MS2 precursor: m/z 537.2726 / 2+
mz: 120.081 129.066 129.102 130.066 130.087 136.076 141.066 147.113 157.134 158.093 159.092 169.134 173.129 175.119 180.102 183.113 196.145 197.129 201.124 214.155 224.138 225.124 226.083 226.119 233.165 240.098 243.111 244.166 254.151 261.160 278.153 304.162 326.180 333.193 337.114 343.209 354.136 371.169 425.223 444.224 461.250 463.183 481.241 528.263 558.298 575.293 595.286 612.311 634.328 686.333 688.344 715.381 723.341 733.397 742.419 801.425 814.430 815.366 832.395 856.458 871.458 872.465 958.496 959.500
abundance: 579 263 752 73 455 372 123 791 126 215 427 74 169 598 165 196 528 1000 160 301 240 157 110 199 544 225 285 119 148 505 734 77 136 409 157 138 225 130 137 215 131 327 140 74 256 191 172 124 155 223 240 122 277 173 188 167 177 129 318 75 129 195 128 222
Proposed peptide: QIEERNER [probable, 90%]
Formula: C42H72N16O17 | Mass error: +4.2 ppm | Explained intensity: 14% | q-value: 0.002 | Protein match: Tetratricopeptide repeat protein 1 (Ttc1, Q91Z38) | Residues: 235-242 | Species: Mus musculus | Observed mass: 1072.531 Da | Order not fixed by the main ion series: Q1-I2, E3-N6
What each peak is: 175.119 -> y_1 | 304.162 -> y_2 | 832.395 -> y_6 | 158.093 -> y_1-17 | 686.333 -> y_5-17 | 815.366 -> y_6-17 | 224.138 -> b_2-18 | 225.124 -> b_2-17 | 214.155 -> a_2 | 528.263 -> prec-18^2+

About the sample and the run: The specimen is from Mus musculus. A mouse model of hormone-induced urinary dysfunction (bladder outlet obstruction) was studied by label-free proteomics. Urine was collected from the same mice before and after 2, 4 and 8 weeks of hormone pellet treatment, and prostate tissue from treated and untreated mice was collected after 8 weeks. The sample: material: prostate; treatment: untreated; time: 8 weeks. The digestion used trypsin. Measured on Q Exactive (HCD).